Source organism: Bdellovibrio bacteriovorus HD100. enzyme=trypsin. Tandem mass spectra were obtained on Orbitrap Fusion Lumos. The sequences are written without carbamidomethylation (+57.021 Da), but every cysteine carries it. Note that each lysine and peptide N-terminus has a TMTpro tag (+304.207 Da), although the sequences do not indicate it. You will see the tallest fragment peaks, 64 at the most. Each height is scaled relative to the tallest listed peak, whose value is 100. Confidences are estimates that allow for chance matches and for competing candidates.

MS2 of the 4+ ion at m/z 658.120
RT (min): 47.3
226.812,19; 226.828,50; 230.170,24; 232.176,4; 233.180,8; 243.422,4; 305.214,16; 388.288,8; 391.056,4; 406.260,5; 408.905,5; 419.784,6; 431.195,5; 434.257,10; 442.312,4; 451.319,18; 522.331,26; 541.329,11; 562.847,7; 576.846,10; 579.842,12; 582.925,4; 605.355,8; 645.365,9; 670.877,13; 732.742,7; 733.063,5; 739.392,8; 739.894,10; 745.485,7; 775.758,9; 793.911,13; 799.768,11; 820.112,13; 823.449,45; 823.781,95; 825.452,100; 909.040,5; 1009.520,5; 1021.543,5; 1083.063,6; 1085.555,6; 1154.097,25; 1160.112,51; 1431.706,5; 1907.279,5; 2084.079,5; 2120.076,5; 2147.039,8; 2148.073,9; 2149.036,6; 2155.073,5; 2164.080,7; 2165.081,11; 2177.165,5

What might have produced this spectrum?
EKTNAGMMDCKK - 0.99

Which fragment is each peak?
305.214 → intact tag
406.260 → a1
434.257 → b1
442.312 → y2 2+
451.319 → y1
522.331 → y3 2+
541.329 → b4 2+
576.846 → b5 2+
579.842 → y4 2+
605.355 → b6 2+
645.365 → y5 2+
670.877 → b7 2+
732.742 → y11 3+
739.392 → y7 2+
739.894 → y7 2+ 13C
793.911 → b9 2+

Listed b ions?
b1, b4, b5, b6, b7 and b9.

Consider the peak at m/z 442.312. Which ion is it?
You are looking at y2 2+ at m/z 442.312, which corresponds to the last 2 residues (KK), charge 2+.